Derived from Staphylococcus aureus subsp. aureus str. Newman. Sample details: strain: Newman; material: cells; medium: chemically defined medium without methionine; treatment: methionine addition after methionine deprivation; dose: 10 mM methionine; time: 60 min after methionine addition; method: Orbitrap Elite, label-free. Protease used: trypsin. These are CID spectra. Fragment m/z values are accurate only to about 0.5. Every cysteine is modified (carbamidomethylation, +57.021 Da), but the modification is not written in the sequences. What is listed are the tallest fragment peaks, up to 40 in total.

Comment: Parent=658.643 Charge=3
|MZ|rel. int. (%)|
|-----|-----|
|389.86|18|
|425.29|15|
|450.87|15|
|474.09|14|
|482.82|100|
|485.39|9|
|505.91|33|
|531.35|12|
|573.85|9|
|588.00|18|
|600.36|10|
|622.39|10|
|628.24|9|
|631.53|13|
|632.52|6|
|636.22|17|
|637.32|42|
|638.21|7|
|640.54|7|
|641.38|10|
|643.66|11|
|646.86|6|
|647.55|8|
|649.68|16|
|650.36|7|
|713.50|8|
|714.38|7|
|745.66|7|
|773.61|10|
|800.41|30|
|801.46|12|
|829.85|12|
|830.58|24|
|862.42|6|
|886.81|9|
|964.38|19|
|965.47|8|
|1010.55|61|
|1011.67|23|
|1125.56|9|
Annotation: 482.82 b8(2+), 1010.55 y8, 505.91 y8(2+), 800.41 y6, 1011.67 y8 13C, 964.38 b8, 588.00 b10(2+), 389.86 b6(2+), 425.29 b7(2+), 631.53 b11(2+), 801.46 y6 13C, 531.35 b9(2+), 622.39 b11-H2O(2+), 600.36 y4, 1125.56 y9, 485.39 y3, 965.47 b8 13C, 713.50 y5, 745.66 b13(2+), 862.42 y14(2+), 646.86 y11-H2O(2+)
Proposed peptide: HLEM(+15.99)HNADPISIDFYR
Certainty: secure, 99%
PTMs: oxidation on M4 | Matched intensity: 64% | Bond coverage: 9 of 15 | Organism: Staphylococcus aureus | Neutral mass: 1972.907 Da | Order not shown by the fragments: H1-L2, E3-N6, F14-R16